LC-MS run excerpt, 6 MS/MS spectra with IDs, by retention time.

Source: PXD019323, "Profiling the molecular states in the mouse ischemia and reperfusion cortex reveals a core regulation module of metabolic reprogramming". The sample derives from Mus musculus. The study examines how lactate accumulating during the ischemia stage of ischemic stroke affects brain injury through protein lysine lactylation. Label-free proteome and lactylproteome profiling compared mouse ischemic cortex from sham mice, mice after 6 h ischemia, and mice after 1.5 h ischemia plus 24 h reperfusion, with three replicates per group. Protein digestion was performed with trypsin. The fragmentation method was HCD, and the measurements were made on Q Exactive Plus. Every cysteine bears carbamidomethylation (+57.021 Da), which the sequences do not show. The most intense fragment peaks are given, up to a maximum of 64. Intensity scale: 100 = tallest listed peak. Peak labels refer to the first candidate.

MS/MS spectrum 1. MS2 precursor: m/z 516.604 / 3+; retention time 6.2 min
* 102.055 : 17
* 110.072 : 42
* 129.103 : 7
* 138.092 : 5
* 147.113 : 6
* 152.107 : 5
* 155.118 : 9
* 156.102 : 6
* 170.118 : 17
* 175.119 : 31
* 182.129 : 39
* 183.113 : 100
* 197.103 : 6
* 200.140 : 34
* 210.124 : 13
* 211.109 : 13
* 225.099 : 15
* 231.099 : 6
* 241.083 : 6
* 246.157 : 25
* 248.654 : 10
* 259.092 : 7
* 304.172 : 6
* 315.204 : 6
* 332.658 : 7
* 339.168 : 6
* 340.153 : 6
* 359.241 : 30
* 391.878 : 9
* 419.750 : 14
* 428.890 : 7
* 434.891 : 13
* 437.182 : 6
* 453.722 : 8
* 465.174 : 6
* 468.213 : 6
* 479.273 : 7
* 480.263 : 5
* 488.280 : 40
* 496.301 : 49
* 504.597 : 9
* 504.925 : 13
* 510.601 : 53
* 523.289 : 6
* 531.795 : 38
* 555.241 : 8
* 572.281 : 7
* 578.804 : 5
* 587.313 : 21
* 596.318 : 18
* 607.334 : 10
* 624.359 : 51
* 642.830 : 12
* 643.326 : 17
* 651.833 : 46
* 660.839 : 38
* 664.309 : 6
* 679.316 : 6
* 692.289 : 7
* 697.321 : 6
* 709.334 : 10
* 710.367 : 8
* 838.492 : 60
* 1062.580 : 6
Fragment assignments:
* 102.06 = imm. E
* 110.07 = imm. H
* 175.12 = y1
* 197.10 = int. SH-CO
* 200.14 = a2
* 210.12 = b2-H2O
* 211.11 = b2-NH3
* 225.10 = int. SH
* 231.10 = int. EE-CO
* 241.08 = int. EE-H2O
* 246.16 = y2
* 248.65 = y4²⁺
* 259.09 = int. EE
* 304.17 = y5-NH3²⁺
* 339.17 = b3-H2O
* 340.15 = b3-NH3
* 359.24 = y3
* 419.75 = y6²⁺
* 453.72 = b7-H2O²⁺
* 468.21 = b4-H2O
* 479.27 = y4-NH3
* 488.28 = y7²⁺
* 496.30 = y4
* 510.60 = prec-H2O³⁺
* 531.80 = y8²⁺
* 555.24 = b5-H2O
* 587.31 = y9-H2O²⁺
* 596.32 = y9²⁺
* 607.33 = y5-NH3
* 624.36 = y5
* 651.83 = b10²⁺
* 660.84 = y10²⁺
* 710.37 = y11²⁺
* 838.49 = y6
* 1062.58 = y8
Candidate sequences:
1. QVEESHK[hydroxyisobutyryl]QHLAR, fairly high
Theoretical neutral mass: 1546.7852 Da

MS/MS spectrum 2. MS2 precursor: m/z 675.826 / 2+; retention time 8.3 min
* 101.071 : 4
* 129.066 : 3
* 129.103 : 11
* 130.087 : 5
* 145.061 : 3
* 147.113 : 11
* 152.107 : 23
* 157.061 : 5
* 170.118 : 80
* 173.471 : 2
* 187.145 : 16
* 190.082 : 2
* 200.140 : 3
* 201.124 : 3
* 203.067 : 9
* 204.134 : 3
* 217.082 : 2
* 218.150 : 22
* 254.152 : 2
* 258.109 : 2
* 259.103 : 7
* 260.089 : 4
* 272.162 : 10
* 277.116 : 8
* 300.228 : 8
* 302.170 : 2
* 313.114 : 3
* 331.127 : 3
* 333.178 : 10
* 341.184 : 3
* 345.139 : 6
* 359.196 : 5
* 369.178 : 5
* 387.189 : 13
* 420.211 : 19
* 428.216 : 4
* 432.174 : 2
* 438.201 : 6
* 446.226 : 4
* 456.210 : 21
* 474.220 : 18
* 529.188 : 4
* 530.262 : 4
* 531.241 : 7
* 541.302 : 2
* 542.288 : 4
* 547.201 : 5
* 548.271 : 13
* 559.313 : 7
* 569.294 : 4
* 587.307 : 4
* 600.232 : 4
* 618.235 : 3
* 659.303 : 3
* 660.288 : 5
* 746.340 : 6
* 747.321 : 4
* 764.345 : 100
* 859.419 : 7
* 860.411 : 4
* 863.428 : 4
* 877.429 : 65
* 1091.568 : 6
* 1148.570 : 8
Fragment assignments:
* 101.07 = imm. Q
* 129.10 = y1-H2O
* 130.09 = y1-NH3
* 147.11 = y1
* 200.14 = y2-H2O
* 201.12 = y2-NH3
* 203.07 = b2
* 217.08 = int. SE
* 218.15 = y2
* 258.11 = int. EQ
* 260.09 = b3
* 272.16 = int. GK[hydroxyisobutyryl]
* 313.11 = int. QSD-H2O
* 331.13 = int. QSD
* 333.18 = y3
* 387.19 = int. DGK[hydroxyisobutyryl]
* 420.21 = y4
* 432.17 = int. SEQS
* 446.23 = a4
* 456.21 = b4-H2O
* 474.22 = b4
* 530.26 = y5-H2O
* 531.24 = y5-NH3
* 548.27 = y5
* 559.31 = a5
* 569.29 = b5-H2O
* 587.31 = b5
* 659.30 = y6-H2O
* 660.29 = y6-NH3
* 746.34 = y7-H2O
* 747.32 = y7-NH3
* 764.35 = y7
* 859.42 = y8-H2O
* 860.41 = y8-NH3
* 877.43 = y8
* 1091.57 = y9
Candidate sequences:
1. SDGK[hydroxyisobutyryl]ISEQSDAK, fairly high
Theoretical neutral mass: 1349.6311 Da

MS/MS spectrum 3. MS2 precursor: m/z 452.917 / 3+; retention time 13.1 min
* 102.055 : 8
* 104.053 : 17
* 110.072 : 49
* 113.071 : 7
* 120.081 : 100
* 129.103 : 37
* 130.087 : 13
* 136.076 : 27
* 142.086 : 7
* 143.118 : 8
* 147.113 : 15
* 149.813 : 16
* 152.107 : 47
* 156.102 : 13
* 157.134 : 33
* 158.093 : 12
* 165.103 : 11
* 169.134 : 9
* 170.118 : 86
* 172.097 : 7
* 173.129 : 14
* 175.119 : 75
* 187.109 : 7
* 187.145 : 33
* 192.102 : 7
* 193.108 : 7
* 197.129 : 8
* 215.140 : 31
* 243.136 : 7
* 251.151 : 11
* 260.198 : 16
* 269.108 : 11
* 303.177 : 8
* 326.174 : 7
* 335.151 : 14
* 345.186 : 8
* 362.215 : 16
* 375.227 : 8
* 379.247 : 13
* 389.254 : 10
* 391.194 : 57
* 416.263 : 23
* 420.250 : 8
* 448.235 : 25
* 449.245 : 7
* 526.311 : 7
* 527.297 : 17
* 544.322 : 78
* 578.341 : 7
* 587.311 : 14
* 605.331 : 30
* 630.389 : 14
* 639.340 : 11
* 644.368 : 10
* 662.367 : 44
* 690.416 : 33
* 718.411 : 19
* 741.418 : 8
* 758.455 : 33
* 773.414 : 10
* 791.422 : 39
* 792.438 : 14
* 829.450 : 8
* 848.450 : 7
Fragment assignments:
* 102.06 = imm. E
* 104.05 = imm. M
* 110.07 = imm. H
* 158.09 = y1-NH3
* 175.12 = y1
* 362.22 = b3-NH3
* 379.25 = b3
* 391.19 = y3
* 527.30 = b8²⁺
* 587.31 = y4-H2O
* 605.33 = y4
* 639.34 = b5
* 718.41 = y5
* 829.45 = y6-H2O
Candidate sequences:
1. KLHMELK[hydroxyisobutyryl]SER, fairly high
Theoretical neutral mass: 1355.7231 Da

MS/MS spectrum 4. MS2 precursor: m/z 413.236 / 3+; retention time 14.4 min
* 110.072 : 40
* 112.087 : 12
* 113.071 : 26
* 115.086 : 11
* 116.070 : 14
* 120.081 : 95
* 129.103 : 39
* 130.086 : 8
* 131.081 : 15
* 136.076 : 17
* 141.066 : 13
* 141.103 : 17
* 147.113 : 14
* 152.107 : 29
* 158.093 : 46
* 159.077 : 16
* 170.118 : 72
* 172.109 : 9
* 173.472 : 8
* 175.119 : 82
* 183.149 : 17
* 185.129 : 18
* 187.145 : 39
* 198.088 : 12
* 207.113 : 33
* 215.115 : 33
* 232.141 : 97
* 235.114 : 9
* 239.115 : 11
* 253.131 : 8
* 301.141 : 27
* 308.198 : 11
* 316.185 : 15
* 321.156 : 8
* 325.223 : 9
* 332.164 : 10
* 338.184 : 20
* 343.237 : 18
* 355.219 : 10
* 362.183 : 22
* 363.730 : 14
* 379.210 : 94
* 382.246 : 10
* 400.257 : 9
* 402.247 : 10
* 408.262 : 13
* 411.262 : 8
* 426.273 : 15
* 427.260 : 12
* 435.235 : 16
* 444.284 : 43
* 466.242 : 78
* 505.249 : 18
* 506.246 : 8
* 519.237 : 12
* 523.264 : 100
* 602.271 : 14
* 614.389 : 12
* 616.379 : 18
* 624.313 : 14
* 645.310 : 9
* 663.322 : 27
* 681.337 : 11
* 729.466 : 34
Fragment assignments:
* 112.09 = imm. R-NH3
* 120.08 = imm. F
* 131.08 = int. GT-CO
* 141.07 = int. GT-H2O
* 158.09 = y1-NH3
* 159.08 = int. GT
* 175.12 = y1
* 215.12 = y2-NH3
* 232.14 = y2
* 253.13 = y5-H2O²⁺
* 316.19 = int. K[hydroxyisobutyryl]T
* 325.22 = b2-H2O
* 332.16 = y7-H2O²⁺
* 343.24 = b2
* 362.18 = y3-NH3
* 379.21 = y3
* 426.27 = b3-H2O
* 427.26 = b3-NH3
* 444.28 = b3
* 466.24 = y4
* 505.25 = y5-H2O
* 523.26 = y5
* 614.39 = b5
* 624.31 = y6
* 663.32 = y7-H2O
* 681.34 = y7
Candidate sequences:
1. KK[hydroxyisobutyryl]TLGTGSFGR, fairly high
Theoretical neutral mass: 1236.6826 Da

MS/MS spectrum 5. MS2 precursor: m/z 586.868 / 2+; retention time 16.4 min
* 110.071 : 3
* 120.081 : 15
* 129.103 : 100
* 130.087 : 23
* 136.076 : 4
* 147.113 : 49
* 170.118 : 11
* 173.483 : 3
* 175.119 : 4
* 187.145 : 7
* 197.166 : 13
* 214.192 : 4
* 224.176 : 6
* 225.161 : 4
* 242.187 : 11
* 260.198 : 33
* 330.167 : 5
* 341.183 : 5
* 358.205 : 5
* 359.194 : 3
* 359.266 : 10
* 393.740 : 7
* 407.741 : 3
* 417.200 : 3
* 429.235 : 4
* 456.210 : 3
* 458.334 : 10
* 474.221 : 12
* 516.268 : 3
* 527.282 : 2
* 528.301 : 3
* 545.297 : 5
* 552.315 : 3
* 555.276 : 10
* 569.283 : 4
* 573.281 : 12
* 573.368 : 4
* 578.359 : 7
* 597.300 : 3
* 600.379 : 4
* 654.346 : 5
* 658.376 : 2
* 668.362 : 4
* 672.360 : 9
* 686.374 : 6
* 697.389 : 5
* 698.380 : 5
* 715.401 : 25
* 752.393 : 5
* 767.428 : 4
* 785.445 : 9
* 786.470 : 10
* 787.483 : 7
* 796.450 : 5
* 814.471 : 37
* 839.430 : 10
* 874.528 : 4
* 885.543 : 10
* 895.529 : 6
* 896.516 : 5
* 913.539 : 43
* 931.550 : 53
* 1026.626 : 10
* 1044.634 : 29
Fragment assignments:
* 129.10 = y1-H2O
* 130.09 = y1-NH3
* 147.11 = y1
* 214.19 = a2
* 224.18 = b2-H2O
* 225.16 = b2-NH3
* 242.19 = b2
* 260.20 = y2
* 330.17 = int. K[hydroxyisobutyryl]D
* 341.18 = int. GSK[hydroxyisobutyryl]-H2O
* 358.21 = b6²⁺
* 359.19 = int. GSK[hydroxyisobutyryl]
* 359.27 = y3
* 407.74 = b7²⁺
* 417.20 = int. SK[hydroxyisobutyryl]D
* 429.24 = int. K[hydroxyisobutyryl]DV
* 458.33 = y4
* 474.22 = int. GSK[hydroxyisobutyryl]D
* 516.27 = int. SK[hydroxyisobutyryl]DV
* 528.30 = int. K[hydroxyisobutyryl]DVV
* 573.37 = y5
* 578.36 = prec-NH3²⁺
* 600.38 = b5
* 697.39 = b6-H2O
* 698.38 = b6-NH3
* 715.40 = b6
* 786.47 = a7
* 814.47 = b7
* 874.53 = y7
* 885.54 = a8
* 895.53 = b8-H2O
* 896.52 = b8-NH3
* 913.54 = b8
* 931.55 = y8
* 1026.63 = b9
* 1044.63 = y9
Candidate sequences:
1. KLGSK[hydroxyisobutyryl]DVVIK, fairly high
Theoretical neutral mass: 1171.7176 Da

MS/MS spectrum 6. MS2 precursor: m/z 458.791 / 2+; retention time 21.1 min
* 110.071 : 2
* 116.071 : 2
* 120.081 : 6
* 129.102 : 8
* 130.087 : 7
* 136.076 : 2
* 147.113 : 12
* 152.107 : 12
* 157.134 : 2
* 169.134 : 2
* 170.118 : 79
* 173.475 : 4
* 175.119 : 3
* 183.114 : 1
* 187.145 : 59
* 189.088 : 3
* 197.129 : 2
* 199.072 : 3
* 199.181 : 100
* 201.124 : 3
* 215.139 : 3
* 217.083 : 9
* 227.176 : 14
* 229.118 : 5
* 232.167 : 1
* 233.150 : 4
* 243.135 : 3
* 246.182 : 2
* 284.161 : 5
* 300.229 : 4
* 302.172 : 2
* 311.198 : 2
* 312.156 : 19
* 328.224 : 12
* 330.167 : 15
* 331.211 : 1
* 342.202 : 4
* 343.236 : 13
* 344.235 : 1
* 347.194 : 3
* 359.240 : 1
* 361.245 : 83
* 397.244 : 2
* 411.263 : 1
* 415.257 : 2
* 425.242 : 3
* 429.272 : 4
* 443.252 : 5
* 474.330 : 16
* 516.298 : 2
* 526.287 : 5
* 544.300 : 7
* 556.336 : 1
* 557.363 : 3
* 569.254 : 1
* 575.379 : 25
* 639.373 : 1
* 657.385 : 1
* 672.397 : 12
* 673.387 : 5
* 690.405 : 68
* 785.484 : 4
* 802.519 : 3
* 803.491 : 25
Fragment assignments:
* 129.10 = y1-H2O
* 130.09 = y1-NH3
* 147.11 = y1
* 187.15 = int. TL-CO
* 189.09 = int. DT-CO
* 197.13 = int. TL-H2O
* 199.07 = int. DT-H2O
* 199.18 = a2
* 201.12 = int. LD-CO
* 215.14 = int. TL
* 217.08 = int. DT
* 227.18 = b2
* 229.12 = int. LD
* 300.23 = int. LK[hydroxyisobutyryl]-CO
* 312.16 = int. LDT-H2O
* 328.22 = int. LK[hydroxyisobutyryl]
* 330.17 = int. LDT
* 342.20 = b3
* 343.24 = y2-H2O
* 361.25 = y2
* 411.26 = int. TLK[hydroxyisobutyryl]-H2O
* 415.26 = a4
* 425.24 = b4-H2O
* 429.27 = int. TLK[hydroxyisobutyryl]
* 443.25 = b4
* 474.33 = y3
* 544.30 = int. DTLK[hydroxyisobutyryl]
* 556.34 = b5
* 557.36 = y4-H2O
* 575.38 = y4
* 672.40 = y5-H2O
* 690.41 = y5
* 785.48 = y6-H2O
* 803.49 = y6
Candidate sequences:
1. LLDTLK[hydroxyisobutyryl]K, fairly high
Theoretical neutral mass: 915.5641 Da